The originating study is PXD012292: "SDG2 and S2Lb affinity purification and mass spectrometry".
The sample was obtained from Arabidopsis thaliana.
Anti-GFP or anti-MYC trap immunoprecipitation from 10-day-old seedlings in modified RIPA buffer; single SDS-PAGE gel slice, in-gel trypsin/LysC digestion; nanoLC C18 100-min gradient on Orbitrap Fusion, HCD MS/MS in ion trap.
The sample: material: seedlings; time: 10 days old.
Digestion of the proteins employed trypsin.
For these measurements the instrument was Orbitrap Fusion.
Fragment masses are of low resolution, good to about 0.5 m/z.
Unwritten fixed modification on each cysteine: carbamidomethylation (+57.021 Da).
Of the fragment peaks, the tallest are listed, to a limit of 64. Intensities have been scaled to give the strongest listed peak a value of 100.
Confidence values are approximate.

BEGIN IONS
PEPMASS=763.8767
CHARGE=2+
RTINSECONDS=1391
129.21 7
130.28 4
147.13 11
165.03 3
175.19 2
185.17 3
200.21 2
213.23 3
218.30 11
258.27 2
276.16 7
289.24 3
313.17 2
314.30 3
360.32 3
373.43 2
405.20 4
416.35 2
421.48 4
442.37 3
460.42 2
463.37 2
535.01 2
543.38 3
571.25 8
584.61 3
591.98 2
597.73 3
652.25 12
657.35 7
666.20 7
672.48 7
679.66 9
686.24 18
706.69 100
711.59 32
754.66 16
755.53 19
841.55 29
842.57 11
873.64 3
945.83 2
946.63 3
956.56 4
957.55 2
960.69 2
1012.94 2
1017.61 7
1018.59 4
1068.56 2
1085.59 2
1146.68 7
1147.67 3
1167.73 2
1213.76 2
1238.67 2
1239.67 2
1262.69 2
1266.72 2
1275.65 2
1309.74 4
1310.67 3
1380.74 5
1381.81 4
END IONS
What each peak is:
129.21 y1-18
147.13 y1
185.17 a2
200.21 y2-18
213.23 b2
218.30 y2
289.24 y3
314.30 b3
360.32 y4
421.48 y8(2+)
571.25 b5
686.24 b6
706.69 y13(2+)
754.66 parent-18(2+)
841.55 y8
842.57 y8 13C
956.56 y9
957.55 y9 13C
1085.59 y10
1213.76 y11
1238.67 b11
1239.67 b11 13C
1309.74 b12
1310.67 b12 13C
1380.74 b13
1381.81 b13 13C
Peptide: DPTQEDPREVAAAK 0.99
Modified residues: none | Formula: C63H103N19O25 | Theoretical neutral mass: 1525.7372 Da | Cleavages seen: 10 of 13 | Order not shown by the fragments: P7-V10